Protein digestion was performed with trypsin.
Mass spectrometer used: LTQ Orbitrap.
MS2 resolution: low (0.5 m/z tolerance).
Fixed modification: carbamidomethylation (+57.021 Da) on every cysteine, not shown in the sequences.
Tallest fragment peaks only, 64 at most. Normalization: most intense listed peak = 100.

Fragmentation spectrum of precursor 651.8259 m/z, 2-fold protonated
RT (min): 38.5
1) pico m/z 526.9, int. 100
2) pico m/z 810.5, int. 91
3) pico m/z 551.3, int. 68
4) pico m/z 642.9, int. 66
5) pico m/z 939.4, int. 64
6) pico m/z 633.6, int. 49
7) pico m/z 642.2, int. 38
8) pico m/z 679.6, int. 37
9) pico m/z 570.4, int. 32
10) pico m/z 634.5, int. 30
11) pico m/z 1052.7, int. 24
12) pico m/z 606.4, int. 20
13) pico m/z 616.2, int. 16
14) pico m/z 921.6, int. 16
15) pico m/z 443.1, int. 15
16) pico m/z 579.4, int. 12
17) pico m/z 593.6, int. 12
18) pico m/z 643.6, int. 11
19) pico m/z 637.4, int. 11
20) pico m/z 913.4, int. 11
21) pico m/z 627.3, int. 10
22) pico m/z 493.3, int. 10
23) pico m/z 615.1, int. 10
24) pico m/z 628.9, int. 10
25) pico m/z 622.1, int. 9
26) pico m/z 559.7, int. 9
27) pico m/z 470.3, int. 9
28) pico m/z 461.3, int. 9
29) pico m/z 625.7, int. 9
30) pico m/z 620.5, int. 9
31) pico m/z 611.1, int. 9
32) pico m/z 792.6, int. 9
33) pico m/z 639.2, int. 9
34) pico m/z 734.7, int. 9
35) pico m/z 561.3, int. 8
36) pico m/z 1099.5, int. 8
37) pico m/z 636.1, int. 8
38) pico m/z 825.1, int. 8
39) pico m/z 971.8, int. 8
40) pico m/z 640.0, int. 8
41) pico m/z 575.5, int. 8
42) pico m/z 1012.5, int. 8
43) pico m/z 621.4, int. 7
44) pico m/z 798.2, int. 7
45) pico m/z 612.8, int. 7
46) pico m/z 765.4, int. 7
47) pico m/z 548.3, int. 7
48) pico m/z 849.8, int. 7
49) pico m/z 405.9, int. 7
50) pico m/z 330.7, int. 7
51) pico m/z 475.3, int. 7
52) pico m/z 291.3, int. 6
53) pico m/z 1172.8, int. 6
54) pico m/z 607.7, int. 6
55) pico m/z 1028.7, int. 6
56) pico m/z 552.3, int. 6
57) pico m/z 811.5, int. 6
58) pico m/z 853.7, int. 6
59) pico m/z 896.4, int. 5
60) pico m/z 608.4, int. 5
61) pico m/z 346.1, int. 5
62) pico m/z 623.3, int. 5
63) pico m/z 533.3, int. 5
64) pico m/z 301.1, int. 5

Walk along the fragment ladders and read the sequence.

The precursor has m/z 651.8259 and charge 2+, which gives a neutral mass of 1301.637 Da.

y ladder, read from the C-terminal end, beginning with water plus a proton (19.018):
y 291.3: +272.3 = a stretch of undetermined residues
y 551.3: +260.0 = a mass that would fit E + M, or F + L/I, or L/I + M(+15.99), or P + Y
y 679.6: +128.3 = K/Q
y 810.5: +130.9 = M
y 939.4: +128.9 = E
y 1052.7: +113.3 = L/I
Subtract the last y ion from the whole peptide (MH+): 249.9 = a mass that would fit H + L/I, or S + Y

Here is the b series, read from the N-terminus and starting from a proton (1.007):
b 493.3: +492.3 = a stretch of undetermined residues
b 849.8: +356.5 = a stretch of undetermined residues
b 1012.5: +162.7 = Y
b 1099.5: +87.0 = S
Last b ion to MH+ minus water: 185.1 = a mass that would fit A + N, or G + K/Q

Across the two ladders, b 849.8 to the complement of y 551.3: 97.4 = P

Together the steps give <249.9>LEM(K/Q)PYS<185.1>, with each open stretch written as its mass. Any L could be I.

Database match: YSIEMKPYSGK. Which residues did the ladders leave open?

- YS: calculated 250.095, observed 249.9
- GK: calculated 185.116, observed 185.1
The whole peptide comes to 1301.633 Da, against 1301.637 measured.

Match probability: 99%
Peak identities:
291.3 → y3
346.1 → b3-18
405.9 → y7^2
470.3 → y8^2
475.3 → b4-18
493.3 → b4
526.9 → y9^2
533.3 → y5-18
551.3 → y5
552.3 → y5 iso1
570.4 → y10^2
606.4 → b5-18
642.9 → p-18^2
679.6 → y6
810.5 → y7
811.5 → y7 iso1
849.8 → b7
939.4 → y8
1012.5 → b8
1052.7 → y9
1099.5 → b9